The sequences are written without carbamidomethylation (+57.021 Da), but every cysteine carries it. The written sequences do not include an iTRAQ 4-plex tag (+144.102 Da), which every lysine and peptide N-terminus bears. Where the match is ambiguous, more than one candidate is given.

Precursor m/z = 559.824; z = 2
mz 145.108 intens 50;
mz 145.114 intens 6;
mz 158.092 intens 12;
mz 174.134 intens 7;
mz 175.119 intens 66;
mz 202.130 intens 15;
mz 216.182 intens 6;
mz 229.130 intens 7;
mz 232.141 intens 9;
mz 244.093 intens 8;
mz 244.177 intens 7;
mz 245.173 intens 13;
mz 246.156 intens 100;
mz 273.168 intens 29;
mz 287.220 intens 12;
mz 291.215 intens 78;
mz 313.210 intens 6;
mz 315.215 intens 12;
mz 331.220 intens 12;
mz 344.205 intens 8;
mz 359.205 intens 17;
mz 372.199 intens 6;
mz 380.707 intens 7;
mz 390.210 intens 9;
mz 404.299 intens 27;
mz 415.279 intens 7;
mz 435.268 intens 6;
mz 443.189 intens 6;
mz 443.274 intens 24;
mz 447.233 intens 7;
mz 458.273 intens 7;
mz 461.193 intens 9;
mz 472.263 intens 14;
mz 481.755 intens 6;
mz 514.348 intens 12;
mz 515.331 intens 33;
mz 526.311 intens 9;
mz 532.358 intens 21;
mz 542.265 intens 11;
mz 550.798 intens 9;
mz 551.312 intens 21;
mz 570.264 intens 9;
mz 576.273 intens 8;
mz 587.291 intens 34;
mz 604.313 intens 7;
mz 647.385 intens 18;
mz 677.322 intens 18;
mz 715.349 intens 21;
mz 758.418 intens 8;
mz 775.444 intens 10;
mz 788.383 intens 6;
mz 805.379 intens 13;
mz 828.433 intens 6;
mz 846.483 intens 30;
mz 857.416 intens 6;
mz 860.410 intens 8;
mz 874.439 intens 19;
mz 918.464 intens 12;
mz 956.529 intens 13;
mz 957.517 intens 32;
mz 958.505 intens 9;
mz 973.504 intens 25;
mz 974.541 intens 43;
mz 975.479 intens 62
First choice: QAQDQIK
P(correct): 0.99
Cleavages seen: 6 of 6; Order not fixed by the main ion series: none
Peaks accounted for:
* 145.108 = intact tag
* 245.173 = a1
* 273.168 = b1
* 291.215 = y1
* 344.205 = b2
* 404.299 = y2
* 443.189 = internal-AQDQ
* 472.263 = b3
* 514.348 = y3-H2O
* 515.331 = y3-NH3
* 532.358 = y3
* 551.312 = parent-NH3++
* 570.264 = b4-NH3
* 587.291 = b4
* 647.385 = y4
* 715.349 = b5
* 758.418 = y5-NH3
* 775.444 = y5
* 828.433 = b6
* 846.483 = y6

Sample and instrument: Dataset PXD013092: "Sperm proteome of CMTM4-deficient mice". Species sampled: Mus musculus. Sample details: material: sperm; itraq mix: Cmtm4 knockout and wild type. For digestion, trypsin was used. MS instrument: Q Exactive.